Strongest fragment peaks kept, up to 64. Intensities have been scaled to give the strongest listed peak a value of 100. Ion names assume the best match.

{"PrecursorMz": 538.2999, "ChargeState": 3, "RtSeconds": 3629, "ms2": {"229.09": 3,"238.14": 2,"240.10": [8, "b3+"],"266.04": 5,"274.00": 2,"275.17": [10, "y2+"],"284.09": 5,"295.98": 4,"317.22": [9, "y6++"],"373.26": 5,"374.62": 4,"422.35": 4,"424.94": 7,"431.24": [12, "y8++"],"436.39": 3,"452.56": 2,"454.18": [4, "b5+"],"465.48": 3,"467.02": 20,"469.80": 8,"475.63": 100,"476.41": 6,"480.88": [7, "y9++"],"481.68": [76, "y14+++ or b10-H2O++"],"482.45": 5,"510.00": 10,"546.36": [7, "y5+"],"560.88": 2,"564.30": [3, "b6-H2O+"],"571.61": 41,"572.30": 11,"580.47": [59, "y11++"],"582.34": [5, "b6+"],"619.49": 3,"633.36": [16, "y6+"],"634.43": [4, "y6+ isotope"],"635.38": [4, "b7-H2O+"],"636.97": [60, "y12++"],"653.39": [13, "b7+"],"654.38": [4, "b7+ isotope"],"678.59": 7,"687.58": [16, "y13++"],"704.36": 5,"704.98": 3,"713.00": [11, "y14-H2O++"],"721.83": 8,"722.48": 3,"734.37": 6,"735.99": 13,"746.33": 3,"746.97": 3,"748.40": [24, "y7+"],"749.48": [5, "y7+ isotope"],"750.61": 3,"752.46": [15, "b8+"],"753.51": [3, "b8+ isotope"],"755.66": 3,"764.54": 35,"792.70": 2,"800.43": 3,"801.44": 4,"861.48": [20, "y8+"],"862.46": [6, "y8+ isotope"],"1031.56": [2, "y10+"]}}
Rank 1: GLS(-h2o)TLQAVLDSAAEKK
Confidence: 55%
Lower-ranked matches: GLST(-h2o)LQAVLDSAAEKK 35%
Positional isomers that this scan does not fully resolve.
Neutral mass: 1611.878 Da

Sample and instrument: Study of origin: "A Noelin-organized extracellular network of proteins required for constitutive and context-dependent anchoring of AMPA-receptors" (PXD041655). Species listed for the study: Mus musculus and Rattus norvegicus. Experimental condition: method: Orbitrap Elite, nanoLC-MS/MS, CID top-10, positive; genotype: wild type; treatment: affinity purification with anti-GluA1-4 antibody mix. The enzyme used for digestion was trypsin. Fragmentation | CID. Low-resolution MS/MS; allow 0.5 m/z on fragment masses.